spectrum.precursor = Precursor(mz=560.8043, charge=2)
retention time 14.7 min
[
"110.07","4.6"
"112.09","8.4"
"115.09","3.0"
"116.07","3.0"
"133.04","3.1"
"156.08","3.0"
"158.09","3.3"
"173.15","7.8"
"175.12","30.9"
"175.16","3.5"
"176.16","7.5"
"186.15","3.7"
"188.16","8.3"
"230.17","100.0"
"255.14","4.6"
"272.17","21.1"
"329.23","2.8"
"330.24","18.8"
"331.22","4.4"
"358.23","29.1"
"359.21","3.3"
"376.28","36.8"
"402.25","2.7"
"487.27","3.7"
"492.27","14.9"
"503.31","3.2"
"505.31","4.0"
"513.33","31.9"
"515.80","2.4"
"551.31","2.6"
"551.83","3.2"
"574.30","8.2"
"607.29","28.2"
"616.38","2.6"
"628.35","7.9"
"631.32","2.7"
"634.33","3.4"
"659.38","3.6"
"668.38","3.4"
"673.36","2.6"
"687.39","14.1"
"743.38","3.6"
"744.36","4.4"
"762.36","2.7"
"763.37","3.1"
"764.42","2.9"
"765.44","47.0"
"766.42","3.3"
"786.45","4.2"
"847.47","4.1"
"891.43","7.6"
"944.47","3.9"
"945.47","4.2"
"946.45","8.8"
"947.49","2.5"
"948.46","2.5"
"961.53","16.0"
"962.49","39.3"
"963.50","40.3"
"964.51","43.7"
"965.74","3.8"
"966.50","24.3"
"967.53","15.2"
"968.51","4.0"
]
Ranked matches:
- (+229.16)-QESLVC(+57.02)R: 95%
Modifications: a TMT 6/10/11-plex tag on the N-terminus and carbamidomethylation on C6
Chemical formula: C43[13C]4H82N13[15N]O15S
Calculated mass: 1119.5909 Da
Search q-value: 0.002
Organism: Homo sapiens
Neutral mass: 1119.594 Da
Explained peaks:
[
"110.07","4.6" unknown
"112.09","8.4" immonium R-NH3
"115.09","3.0" unknown
"116.07","3.0" unknown
"133.04","3.1" immonium C(cam)
"156.08","3.0" unknown
"158.09","3.3" y1-NH3
"173.15","7.8" unknown
"175.12","30.9" y1
"175.16","3.5" unknown
"176.16","7.5" unknown
"186.15","3.7" unknown
"188.16","8.3" unknown
"230.17","100.0" tag ion
"255.14","4.6" unknown
"272.17","21.1" unknown
"329.23","2.8" unknown
"330.24","18.8" a1
"331.22","4.4" unknown
"358.23","29.1" b1
"359.21","3.3" unknown
"376.28","36.8" unknown
"402.25","2.7" unknown
"487.27","3.7" b2
"492.27","14.9" unknown
"503.31","3.2" unknown
"505.31","4.0" unknown
"513.33","31.9" unknown
"515.80","2.4" unknown
"551.31","2.6" unknown
"551.83","3.2" unknown
"574.30","8.2" b3
"607.29","28.2" unknown
"616.38","2.6" unknown
"628.35","7.9" unknown
"631.32","2.7" unknown
"634.33","3.4" y5
"659.38","3.6" unknown
"668.38","3.4" unknown
"673.36","2.6" unknown
"687.39","14.1" b4
"743.38","3.6" unknown
"744.36","4.4" unknown
"762.36","2.7" unknown
"763.37","3.1" y6
"764.42","2.9" unknown
"765.44","47.0" unknown
"766.42","3.3" unknown
"786.45","4.2" b5
"847.47","4.1" unknown
"891.43","7.6" unknown
"944.47","3.9" unknown
"945.47","4.2" unknown
"946.45","8.8" unknown
"947.49","2.5" unknown
"948.46","2.5" unknown
"961.53","16.0" unknown
"962.49","39.3" unknown
"963.50","40.3" unknown
"964.51","43.7" unknown
"965.74","3.8" unknown
"966.50","24.3" unknown
"967.53","15.2" unknown
"968.51","4.0" unknown
]

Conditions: Origin (species): Homo sapiens. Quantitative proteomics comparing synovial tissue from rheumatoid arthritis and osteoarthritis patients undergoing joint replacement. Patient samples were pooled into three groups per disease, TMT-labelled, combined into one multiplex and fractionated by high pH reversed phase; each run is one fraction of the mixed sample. The sample: run type: fraction series; material: synovial tissue; mixed groups: rheumatoid arthritis pools and osteoarthritis pools; extract: high pH reversed-phase peptide fraction. The enzyme used for digestion was trypsin. The spectra come from Q Exactive, and fragmentation was by HCD.